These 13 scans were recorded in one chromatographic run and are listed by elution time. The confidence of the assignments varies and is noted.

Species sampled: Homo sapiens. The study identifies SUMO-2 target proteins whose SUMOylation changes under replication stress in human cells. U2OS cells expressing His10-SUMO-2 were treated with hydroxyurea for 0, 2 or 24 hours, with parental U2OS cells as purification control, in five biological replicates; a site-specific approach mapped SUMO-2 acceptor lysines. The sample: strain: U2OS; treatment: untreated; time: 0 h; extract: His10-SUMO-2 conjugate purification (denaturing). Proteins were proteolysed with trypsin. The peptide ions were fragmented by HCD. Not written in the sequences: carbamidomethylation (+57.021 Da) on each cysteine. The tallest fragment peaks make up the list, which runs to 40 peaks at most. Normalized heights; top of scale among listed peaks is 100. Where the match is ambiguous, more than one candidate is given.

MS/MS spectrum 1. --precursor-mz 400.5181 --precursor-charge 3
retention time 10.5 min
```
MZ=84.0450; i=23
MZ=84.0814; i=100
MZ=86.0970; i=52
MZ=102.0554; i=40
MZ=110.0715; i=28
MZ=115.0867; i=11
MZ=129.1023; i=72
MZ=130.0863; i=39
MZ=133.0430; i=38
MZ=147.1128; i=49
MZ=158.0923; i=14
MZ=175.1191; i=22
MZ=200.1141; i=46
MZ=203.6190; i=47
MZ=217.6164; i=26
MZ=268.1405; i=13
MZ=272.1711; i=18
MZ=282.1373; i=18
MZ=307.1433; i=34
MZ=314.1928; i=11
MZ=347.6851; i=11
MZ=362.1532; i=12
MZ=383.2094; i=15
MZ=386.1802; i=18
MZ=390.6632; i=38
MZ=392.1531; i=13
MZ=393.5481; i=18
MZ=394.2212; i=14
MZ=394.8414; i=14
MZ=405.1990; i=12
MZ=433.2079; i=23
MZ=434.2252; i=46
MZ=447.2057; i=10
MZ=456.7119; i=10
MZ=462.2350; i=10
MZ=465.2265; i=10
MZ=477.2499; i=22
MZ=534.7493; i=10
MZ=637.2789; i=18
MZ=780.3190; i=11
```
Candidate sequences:
  (carb)-RPHECGICK, 99%
Modified residues: carbamylation on the N-terminus; Precursor mass error: -0.9 ppm
Assigned peaks: 84.0450 (E-H2O immonium); 84.0814 (K-NH3 immonium); 86.0970 (L/I immonium); 102.0554 (E immonium); 110.0715 (H immonium); 129.1023 (y1-H2O); 130.0863 (y1-NH3); 133.0430 (C(cam) immonium); 147.1128 (y1); 200.1141 (b1); 217.6164 (b3^2); 282.1373 (b4^2); 307.1433 (y2); 362.1532 (b5^2); 390.6632 (b6^2); 394.8414 (precursor-NH3^3); 434.2252 (b3); 447.2057 (b7^2); 477.2499 (y4); 637.2789 (y5); 780.3190 (b6)

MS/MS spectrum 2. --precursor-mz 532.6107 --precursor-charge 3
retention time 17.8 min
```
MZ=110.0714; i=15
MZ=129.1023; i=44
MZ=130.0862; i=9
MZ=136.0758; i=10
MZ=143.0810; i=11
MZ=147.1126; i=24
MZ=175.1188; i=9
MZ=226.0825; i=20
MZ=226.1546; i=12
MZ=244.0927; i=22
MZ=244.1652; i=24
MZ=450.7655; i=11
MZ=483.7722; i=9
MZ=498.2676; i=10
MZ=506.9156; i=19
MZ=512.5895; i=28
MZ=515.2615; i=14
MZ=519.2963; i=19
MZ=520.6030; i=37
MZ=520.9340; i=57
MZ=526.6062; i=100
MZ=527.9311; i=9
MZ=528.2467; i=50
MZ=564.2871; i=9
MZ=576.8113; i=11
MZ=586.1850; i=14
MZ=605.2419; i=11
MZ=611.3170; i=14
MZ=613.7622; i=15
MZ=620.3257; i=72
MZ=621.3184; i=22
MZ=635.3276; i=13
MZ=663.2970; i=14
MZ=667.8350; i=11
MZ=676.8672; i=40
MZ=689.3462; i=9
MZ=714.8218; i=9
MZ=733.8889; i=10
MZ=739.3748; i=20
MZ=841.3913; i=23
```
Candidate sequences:
  ENLSDHLRN(deam)GSKPK, 99%
Modified residues: deamidation on N9; Precursor mass error: +2.5 ppm
Assigned peaks: 110.0714 (H immonium); 129.1023 (y1-H2O); 130.0862 (y1-NH3); 147.1126 (y1); 226.0825 (b2-H2O); 226.1546 (y2-H2O); 244.0927 (b2); 244.1652 (y2); 450.7655 (y8^2); 519.2963 (y9^2); 526.6062 (precursor-H2O^3); 576.8113 (y10^2); 611.3170 (y11-H2O^2); 620.3257 (y11^2); 676.8672 (y12^2); 733.8889 (y13^2)

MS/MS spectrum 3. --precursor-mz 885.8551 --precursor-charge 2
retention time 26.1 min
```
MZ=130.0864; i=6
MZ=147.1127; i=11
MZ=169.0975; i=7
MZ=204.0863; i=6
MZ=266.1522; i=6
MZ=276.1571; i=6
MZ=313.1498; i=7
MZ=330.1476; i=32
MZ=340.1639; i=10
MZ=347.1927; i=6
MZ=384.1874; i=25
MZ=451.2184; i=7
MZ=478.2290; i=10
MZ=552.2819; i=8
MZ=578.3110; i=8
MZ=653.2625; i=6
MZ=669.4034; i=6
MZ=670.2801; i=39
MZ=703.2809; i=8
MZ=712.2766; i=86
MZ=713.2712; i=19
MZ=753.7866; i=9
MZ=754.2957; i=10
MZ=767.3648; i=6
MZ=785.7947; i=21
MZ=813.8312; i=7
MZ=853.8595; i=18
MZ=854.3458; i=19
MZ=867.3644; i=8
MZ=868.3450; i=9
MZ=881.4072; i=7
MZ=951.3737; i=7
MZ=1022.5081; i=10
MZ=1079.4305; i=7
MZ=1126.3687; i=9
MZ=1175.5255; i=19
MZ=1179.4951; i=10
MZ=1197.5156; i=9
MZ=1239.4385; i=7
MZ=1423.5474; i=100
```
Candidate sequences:
  ISM(ox)PSCQDQDDMAEK, 99%
Modified residues: oxidation on M3; Precursor mass error: +2.8 ppm
Assigned peaks: 130.0864 (y1-NH3); 147.1127 (y1); 276.1571 (y2); 330.1476 (b3-H2O); 347.1927 (y3); 478.2290 (y4); 712.2766 (y12^2); 785.7947 (y13^2); 951.3737 (y8); 1079.4305 (y9); 1423.5474 (y12)

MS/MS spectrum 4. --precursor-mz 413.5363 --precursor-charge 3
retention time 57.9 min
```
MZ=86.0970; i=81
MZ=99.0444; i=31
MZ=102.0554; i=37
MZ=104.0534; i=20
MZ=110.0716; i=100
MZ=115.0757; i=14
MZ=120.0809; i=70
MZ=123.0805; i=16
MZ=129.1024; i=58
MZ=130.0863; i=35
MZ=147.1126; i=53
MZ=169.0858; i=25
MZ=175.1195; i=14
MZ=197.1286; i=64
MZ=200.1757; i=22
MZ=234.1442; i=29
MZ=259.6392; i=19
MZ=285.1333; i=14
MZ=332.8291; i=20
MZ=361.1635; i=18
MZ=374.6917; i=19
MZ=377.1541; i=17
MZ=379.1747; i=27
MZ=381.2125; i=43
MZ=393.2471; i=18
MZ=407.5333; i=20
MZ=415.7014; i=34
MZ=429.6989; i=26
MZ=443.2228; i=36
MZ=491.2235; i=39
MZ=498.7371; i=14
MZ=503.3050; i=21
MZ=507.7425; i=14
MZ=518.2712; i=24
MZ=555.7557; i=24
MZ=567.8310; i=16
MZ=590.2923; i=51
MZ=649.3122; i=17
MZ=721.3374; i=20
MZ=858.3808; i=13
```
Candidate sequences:
  (pyro)-QLEHVMHFSK, 99%
Modified residues: cyclisation to pyroglutamate on the N-terminus; Precursor mass error: -3.5 ppm
Assigned peaks: 86.0970 (L/I immonium); 102.0554 (E immonium); 104.0534 (M immonium); 110.0716 (H immonium); 120.0809 (F immonium); 129.1024 (y1-H2O); 130.0863 (y1-NH3); 147.1126 (y1); 197.1286 (a2); 234.1442 (y2); 259.6392 (y4^2); 285.1333 (internal HF); 374.6917 (y6^2); 381.2125 (y3); 407.5333 (precursor-H2O^3); 429.6989 (b7^2); 443.2228 (y7^2); 491.2235 (b4); 498.7371 (y8-H2O^2); 507.7425 (y8^2); 518.2712 (y4); 590.2923 (b5); 649.3122 (y5); 721.3374 (b6)

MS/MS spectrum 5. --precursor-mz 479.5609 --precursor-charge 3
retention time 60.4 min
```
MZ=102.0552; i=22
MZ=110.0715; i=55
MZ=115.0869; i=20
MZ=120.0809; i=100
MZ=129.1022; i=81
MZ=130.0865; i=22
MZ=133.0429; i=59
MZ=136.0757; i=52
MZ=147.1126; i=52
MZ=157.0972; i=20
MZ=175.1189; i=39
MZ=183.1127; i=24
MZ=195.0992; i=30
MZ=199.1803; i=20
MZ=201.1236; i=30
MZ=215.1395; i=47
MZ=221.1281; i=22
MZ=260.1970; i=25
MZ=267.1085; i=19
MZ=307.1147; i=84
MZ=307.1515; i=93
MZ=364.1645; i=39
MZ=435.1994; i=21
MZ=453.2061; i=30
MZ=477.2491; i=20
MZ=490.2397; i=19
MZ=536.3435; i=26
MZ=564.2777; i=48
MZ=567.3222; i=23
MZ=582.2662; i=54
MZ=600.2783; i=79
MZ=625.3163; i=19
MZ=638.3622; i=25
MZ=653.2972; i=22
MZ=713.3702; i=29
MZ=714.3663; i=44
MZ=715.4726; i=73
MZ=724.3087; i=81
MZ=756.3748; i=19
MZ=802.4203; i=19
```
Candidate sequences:
  HEVSFICSLCGK, 99%
Modified residues: only the fixed ones; Precursor mass error: +1.4 ppm
Assigned peaks: 102.0552 (E immonium); 110.0715 (H immonium); 120.0809 (F immonium); 129.1022 (y1-H2O); 130.0865 (y1-NH3); 133.0429 (C(cam) immonium); 147.1126 (y1); 183.1127 (internal SL-H2O); 201.1236 (internal SL); 267.1085 (b2); 364.1645 (y3); 435.1994 (b4-H2O); 453.2061 (b4); 477.2491 (y4); 564.2777 (y5); 582.2662 (b5-H2O); 600.2783 (b5); 713.3702 (b6); 724.3087 (y6)

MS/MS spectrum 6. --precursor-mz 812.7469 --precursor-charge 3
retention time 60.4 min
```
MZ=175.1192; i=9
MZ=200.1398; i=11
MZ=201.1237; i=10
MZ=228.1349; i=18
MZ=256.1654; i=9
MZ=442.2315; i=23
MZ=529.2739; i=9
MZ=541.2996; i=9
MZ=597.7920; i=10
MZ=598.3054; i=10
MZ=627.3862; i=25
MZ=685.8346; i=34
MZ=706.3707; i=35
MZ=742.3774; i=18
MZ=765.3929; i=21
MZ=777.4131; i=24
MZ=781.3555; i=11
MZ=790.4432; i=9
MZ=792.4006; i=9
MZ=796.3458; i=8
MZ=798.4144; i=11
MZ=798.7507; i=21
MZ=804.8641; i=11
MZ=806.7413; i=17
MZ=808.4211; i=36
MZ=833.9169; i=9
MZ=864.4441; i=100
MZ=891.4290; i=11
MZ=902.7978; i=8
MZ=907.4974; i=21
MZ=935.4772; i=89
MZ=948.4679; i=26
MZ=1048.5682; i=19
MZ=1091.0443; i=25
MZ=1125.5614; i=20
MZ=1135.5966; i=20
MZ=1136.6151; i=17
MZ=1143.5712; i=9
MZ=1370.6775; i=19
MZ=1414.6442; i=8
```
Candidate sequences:
  (carb)-VLGEVGKQDSSSASLASAGESTGKK, 90%
Modified residues: carbamylation on the N-terminus; Precursor mass error: +2.0 ppm
Assigned peaks: 201.1237 (internal SL); 256.1654 (b2); 442.2315 (b4); 541.2996 (b5); 685.8346 (b14-H2O^2); 706.3707 (y7); 742.3774 (b15-H2O^2); 765.3929 (y24^3); 777.4131 (y8); 806.7413 (precursor-H2O^3); 864.4441 (y9); 935.4772 (y10); 948.4679 (y20^2); 1048.5682 (y11); 1091.0443 (y23^2); 1125.5614 (b11-H2O); 1135.5966 (y12); 1143.5712 (b11); 1370.6775 (b14-H2O)

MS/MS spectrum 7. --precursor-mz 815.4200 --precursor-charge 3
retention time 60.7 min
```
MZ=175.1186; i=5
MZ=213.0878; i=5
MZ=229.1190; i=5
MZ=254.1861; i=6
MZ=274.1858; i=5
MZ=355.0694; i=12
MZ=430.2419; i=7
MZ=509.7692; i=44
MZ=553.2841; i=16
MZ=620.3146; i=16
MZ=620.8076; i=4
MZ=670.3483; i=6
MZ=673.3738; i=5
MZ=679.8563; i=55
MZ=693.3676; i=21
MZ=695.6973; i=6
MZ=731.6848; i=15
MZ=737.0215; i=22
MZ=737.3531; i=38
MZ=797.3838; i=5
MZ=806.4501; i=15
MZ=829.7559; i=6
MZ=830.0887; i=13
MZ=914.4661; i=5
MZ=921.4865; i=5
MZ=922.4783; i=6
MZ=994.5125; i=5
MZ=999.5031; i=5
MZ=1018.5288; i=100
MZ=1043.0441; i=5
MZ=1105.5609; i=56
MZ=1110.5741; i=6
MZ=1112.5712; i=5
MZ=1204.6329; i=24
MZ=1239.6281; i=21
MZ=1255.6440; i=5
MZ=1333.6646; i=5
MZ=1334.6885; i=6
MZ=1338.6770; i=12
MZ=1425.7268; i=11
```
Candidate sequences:
  AVKPEPTNSSVEVSPDIYQQVR selected as M+1, 90%
Modified residues: none
Assigned peaks: 175.1186 (y1); 213.0878 (internal PD); 229.1190 (internal VE); 274.1858 (y2); 509.7692 (y8^2); 553.2841 (y9^2); 620.3146 (b12^2); 693.3676 (y5); 806.4501 (y6); 921.4865 (y7); 1018.5288 (y8); 1105.5609 (y9); 1110.5741 (b11); 1204.6329 (y10); 1239.6281 (b12); 1333.6646 (y11); 1338.6770 (b13); 1425.7268 (b14)

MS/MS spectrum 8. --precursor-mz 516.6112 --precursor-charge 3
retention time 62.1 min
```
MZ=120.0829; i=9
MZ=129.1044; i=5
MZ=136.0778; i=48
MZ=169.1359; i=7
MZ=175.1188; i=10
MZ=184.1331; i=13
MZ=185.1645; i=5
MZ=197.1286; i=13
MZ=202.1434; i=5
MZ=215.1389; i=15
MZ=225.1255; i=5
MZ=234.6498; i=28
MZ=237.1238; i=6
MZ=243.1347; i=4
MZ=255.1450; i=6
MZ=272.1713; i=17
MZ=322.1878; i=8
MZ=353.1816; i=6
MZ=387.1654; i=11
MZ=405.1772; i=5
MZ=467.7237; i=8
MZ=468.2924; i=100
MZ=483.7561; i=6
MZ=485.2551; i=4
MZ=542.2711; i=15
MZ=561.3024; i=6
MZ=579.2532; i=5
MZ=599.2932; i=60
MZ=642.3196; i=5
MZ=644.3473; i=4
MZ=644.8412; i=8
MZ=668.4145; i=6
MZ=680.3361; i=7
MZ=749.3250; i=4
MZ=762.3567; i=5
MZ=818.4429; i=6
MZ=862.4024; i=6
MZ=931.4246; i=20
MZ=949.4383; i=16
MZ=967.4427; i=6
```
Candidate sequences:
  ELQN(deam)HSGLSIPVPR, 80%
  ELQ(deam)NHSGLSIPVPR, 10%
The doubt is over which residue is modified.
Assigned peaks (top candidate): 175.1188 (y1); 197.1286 (internal PV); 215.1389 (a2); 225.1255 (b2-H2O); 234.6498 (y4^2); 243.1347 (b2); 255.1450 (y2-NH3); 272.1713 (y2); 353.1816 (b3-H2O); 468.2924 (y4); 644.3473 (y12-H2O^2); 644.8412 (y12-NH3^2); 668.4145 (y6); 749.3250 (b7-H2O); 862.4024 (b8-H2O); 949.4383 (b9-H2O); 967.4427 (b9)

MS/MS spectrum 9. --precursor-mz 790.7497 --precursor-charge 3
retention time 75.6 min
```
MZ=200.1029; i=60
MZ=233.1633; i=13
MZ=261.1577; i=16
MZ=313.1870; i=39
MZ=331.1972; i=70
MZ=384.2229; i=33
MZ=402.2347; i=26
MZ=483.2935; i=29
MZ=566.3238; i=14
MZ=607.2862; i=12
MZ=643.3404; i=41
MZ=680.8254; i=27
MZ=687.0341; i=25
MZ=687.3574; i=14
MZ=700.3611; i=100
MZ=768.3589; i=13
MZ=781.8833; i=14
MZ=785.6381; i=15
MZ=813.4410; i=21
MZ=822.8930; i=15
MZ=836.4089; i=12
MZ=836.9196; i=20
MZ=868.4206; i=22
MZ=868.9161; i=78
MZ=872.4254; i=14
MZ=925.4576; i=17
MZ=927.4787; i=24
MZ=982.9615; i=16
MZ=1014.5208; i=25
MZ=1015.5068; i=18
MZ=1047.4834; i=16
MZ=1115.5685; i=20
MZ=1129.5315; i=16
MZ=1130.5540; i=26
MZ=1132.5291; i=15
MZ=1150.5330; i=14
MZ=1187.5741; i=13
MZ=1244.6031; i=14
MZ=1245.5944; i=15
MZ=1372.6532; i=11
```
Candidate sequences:
  AQLAVSLSVQQETSNLGPGSAPSK selected as M+1, 90%
Modified residues: none
Assigned peaks: 200.1029 (b2); 313.1870 (b3); 331.1972 (y3); 384.2229 (b4); 402.2347 (y4); 483.2935 (b5); 643.3404 (y7); 700.3611 (y8); 813.4410 (y9); 1014.5208 (y11); 1115.5685 (y12); 1244.6031 (y13)

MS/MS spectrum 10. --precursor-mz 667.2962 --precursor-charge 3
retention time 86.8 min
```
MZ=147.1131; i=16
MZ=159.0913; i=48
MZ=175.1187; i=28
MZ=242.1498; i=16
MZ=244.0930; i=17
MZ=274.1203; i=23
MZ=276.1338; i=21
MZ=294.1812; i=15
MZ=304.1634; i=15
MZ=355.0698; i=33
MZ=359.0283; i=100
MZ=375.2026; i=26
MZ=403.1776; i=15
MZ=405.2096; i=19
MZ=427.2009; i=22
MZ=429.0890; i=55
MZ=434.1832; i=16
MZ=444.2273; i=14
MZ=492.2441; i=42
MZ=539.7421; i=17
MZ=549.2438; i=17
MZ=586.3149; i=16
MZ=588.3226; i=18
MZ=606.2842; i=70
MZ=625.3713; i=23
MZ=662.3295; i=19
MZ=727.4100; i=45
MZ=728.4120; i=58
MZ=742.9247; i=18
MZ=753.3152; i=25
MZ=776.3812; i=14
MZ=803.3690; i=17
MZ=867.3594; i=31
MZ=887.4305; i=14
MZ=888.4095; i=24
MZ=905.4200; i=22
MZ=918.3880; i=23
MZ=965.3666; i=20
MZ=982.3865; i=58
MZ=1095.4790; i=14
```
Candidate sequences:
  WSFQLNELDNM(ox)NSTER, 99%
Modified residues: oxidation on M11; Precursor mass error: -3.7 ppm
Assigned peaks: 159.0913 (W immonium); 175.1187 (y1); 242.1498 (internal QL); 244.0930 (internal NE); 274.1203 (b2); 276.1338 (internal FQ); 304.1634 (y2); 403.1776 (b3-H2O); 405.2096 (y3); 434.1832 (y7^2); 492.2441 (y4); 549.2438 (b4); 606.2842 (y5); 662.3295 (b5); 753.3152 (y6); 776.3812 (b6); 803.3690 (y7-CH4SO); 867.3594 (y7); 905.4200 (b7); 918.3880 (y8-CH4SO); 965.3666 (y8-NH3); 982.3865 (y8); 1095.4790 (y9)

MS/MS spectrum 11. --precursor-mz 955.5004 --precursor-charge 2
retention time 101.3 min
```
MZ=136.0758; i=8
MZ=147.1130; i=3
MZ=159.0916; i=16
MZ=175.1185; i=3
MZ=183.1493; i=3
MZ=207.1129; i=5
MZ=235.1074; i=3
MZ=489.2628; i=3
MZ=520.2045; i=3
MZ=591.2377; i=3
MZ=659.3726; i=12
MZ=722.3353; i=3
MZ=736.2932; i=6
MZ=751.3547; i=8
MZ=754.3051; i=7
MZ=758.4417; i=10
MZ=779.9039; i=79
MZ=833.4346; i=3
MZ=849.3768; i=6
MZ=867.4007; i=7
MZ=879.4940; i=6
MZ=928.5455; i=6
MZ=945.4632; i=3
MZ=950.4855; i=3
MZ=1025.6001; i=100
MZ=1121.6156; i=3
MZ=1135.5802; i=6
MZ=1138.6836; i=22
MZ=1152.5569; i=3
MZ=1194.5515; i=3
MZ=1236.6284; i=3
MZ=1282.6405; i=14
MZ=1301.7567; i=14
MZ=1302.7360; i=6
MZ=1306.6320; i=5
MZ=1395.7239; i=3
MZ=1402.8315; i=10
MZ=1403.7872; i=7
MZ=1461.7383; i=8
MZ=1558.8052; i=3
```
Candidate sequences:
  AYDGTTYLPGIVGLN(deam)NIK, 55%
  AYDGTTYLPGIVGLNN(deam)IK, 40%
The doubt is over which residue is modified.
Assigned peaks (top candidate): 136.0758 (Y immonium); 147.1130 (y1); 207.1129 (a2); 235.1074 (b2); 489.2628 (y4); 591.2377 (b6-H2O); 659.3726 (y6); 754.3051 (b7-H2O); 758.4417 (y7); 928.5455 (y9); 1025.6001 (y10); 1138.6836 (y11); 1152.5569 (b11); 1301.7567 (y12)

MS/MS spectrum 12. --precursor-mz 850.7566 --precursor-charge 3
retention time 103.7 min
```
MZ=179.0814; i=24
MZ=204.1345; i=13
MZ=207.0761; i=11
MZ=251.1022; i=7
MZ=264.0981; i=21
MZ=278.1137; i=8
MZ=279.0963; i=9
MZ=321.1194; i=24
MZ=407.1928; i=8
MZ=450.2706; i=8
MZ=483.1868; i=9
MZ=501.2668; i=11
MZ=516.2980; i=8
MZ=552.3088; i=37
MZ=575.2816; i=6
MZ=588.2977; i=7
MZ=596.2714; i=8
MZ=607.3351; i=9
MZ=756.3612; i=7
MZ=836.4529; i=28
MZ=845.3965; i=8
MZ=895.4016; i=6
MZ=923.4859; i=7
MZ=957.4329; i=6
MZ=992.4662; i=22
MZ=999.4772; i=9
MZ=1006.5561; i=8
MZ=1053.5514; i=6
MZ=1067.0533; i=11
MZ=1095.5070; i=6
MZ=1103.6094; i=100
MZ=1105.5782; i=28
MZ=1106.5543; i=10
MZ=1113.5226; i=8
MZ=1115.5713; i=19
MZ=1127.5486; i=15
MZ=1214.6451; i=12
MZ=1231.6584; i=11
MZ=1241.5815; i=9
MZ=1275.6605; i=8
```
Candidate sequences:
  (carb)-YGGPPPDSVYSGVQPGIGTEVFVGK, 90%
Modified residues: carbamylation on the N-terminus; Precursor mass error: +1.6 ppm
Assigned peaks: 179.0814 (a1); 204.1345 (y2); 207.0761 (b1); 251.1022 (internal YS); 264.0981 (b2); 321.1194 (b3); 407.1928 (internal PPPD); 450.2706 (y4); 552.3088 (y11^2); 607.3351 (y12-H2O^2); 836.4529 (y8); 895.4016 (b9-H2O); 1006.5561 (y10); 1067.0533 (y21^2); 1103.6094 (y11); 1115.5713 (y22^2); 1214.6451 (y12-NH3); 1231.6584 (y12)

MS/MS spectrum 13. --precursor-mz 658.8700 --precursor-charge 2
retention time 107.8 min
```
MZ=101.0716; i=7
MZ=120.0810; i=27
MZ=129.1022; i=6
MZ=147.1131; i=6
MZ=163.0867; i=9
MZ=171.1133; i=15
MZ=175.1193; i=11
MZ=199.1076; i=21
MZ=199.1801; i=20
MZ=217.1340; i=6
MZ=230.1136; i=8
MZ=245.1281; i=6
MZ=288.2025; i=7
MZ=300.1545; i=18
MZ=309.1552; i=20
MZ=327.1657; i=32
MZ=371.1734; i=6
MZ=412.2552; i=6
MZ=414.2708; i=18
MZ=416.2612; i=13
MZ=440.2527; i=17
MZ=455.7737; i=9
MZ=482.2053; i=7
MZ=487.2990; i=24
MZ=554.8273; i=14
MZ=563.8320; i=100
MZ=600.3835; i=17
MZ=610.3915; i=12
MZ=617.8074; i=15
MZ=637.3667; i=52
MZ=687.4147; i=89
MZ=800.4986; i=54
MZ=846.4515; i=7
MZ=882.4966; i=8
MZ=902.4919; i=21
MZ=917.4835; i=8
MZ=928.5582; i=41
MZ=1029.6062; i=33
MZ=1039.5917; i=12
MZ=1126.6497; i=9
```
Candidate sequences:
  (carb)-FPTQISLAQLR, 99%
Modified residues: carbamylation on the N-terminus; Precursor mass error: +0.5 ppm
Assigned peaks: 101.0716 (Q immonium); 120.0810 (F immonium); 163.0867 (a1); 171.1133 (internal PT-CO); 175.1193 (y1); 199.1076 (internal PT); 230.1136 (internal TQ); 288.2025 (y2); 309.1552 (internal PTQ-H2O); 327.1657 (internal PTQ); 371.1734 (b3-H2O); 416.2612 (y3); 440.2527 (internal PTQI); 455.7737 (y8-H2O^2); 487.2990 (y4); 554.8273 (y10-H2O^2); 563.8320 (y10^2); 600.3835 (y5); 687.4147 (y6); 800.4986 (y7); 928.5582 (y8); 1029.6062 (y9); 1126.6497 (y10)